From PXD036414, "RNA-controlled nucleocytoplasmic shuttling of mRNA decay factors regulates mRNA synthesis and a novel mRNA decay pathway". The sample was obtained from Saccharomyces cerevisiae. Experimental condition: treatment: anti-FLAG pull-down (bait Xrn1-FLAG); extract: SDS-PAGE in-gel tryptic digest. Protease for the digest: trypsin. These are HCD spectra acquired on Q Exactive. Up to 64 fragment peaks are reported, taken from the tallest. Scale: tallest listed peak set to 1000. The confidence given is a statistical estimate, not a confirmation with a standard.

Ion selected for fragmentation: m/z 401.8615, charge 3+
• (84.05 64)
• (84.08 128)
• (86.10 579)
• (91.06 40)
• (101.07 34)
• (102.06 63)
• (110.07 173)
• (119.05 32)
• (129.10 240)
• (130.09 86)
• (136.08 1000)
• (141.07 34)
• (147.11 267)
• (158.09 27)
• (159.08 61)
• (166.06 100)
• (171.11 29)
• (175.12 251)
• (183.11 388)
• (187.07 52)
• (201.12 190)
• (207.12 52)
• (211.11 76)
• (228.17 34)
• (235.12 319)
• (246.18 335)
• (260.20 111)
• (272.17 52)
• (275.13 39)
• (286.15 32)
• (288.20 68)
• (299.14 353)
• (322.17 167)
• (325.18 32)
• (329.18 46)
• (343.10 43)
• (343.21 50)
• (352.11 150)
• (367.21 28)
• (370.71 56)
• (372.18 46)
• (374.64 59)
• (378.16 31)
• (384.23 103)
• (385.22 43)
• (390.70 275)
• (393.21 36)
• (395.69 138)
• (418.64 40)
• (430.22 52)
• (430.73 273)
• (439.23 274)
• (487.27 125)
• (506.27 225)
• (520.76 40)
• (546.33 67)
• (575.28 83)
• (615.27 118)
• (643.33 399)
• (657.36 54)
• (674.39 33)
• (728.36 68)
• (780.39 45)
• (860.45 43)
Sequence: YYPHHYAPR
Confidence in the match: 99%
Next best: nothing close
Modified residues: none; Chemical formula: C58H74N16O13; Matched intensity: 40%; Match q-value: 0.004; Termini: one end was not made by the enzyme
Fragment ions:
imm H: 110.07
imm Y: 136.08
y1-NH3: 158.09
y1: 175.12
y2: 272.17
a2: 299.14
y5 2+: 322.17
y3: 343.21
internal PHH: 372.18
y6 2+: 390.70
y7 2+: 439.23
y4: 506.27
y8 2+: 520.76
y5: 643.33
y6: 780.39